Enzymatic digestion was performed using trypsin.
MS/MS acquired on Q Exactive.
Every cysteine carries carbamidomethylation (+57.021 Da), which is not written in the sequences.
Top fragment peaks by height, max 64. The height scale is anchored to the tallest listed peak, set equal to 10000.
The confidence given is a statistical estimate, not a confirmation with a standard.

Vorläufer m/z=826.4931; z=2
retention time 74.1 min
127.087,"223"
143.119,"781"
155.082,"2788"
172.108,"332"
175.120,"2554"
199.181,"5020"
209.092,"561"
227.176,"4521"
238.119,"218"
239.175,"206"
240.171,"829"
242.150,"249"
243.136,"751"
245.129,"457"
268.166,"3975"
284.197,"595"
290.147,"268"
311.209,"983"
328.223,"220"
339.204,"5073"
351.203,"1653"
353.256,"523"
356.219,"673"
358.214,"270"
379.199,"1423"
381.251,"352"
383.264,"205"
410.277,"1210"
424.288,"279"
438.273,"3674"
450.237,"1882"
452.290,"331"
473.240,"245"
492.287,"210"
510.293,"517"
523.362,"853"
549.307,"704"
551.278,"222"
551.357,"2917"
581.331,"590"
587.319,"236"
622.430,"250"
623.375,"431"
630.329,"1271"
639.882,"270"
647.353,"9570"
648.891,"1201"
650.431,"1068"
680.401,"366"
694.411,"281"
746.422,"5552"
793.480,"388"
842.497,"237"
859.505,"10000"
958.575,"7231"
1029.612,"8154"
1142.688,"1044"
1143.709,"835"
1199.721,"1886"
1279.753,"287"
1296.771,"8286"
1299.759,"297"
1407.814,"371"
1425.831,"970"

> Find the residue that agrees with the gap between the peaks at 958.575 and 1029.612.
They sit 71.037 apart, and that matches alanine (A) (residue mass 71.037).

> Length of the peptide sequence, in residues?
15 residues.

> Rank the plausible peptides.
ILEPGLAVLVPFIDR (0.99)

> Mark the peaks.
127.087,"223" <internal PG-CO>
143.119,"781" <?>
155.082,"2788" <internal PG>
172.108,"332" <?>
175.120,"2554" <y1>
199.181,"5020" <a2>
209.092,"561" <?>
227.176,"4521" <b2>
238.119,"218" <?>
239.175,"206" <?>
240.171,"829" <?>
242.150,"249" <internal GLA>
243.136,"751" <internal LE>
245.129,"457" <internal PF>
268.166,"3975" <internal PGL>
284.197,"595" <internal LAV>
290.147,"268" <y2>
311.209,"983" <?>
328.223,"220" <a3>
339.204,"5073" <internal PGLA>
351.203,"1653" <?>
353.256,"523" <?>
356.219,"673" <b3>
358.214,"270" <internal PFI>
379.199,"1423" <?>
381.251,"352" <?>
383.264,"205" <internal AVLV>
410.277,"1210" <?>
424.288,"279" <?>
438.273,"3674" <internal PGLAV>
450.237,"1882" <?>
452.290,"331" <?>
473.240,"245" <internal PFID>
492.287,"210" <b5-H2O>
510.293,"517" <b5>
523.362,"853" <?>
549.307,"704" <?>
551.278,"222" <?>
551.357,"2917" <internal PGLAVL>
581.331,"590" <?>
587.319,"236" <?>
622.430,"250" <?>
623.375,"431" <b6>
630.329,"1271" <y5-NH3>
639.882,"270" <y12-H2O^2+>
647.353,"9570" <y5>
648.891,"1201" <y12^2+>
650.431,"1068" <?>
680.401,"366" <?>
694.411,"281" <b7>
746.422,"5552" <y6>
793.480,"388" <b8>
842.497,"237" <?>
859.505,"10000" <y7>
958.575,"7231" <y8>
1029.612,"8154" <y9>
1142.688,"1044" <y10>
1143.709,"835" <?>
1199.721,"1886" <y11>
1279.753,"287" <y12-NH3>
1296.771,"8286" <y12>
1299.759,"297" <?>
1407.814,"371" <y13-H2O>
1425.831,"970" <?>

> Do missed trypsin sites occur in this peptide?
Count: 0.

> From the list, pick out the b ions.
b2, b3, b5, b6, b7 and b8.

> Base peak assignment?
Peak m/z 859.505 -> y7: the last 7 residues (LVPFIDR), charge 1+.

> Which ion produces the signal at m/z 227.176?
Assignment for m/z 227.176: b2, i.e. the first 2 residues (IL), charge 1+.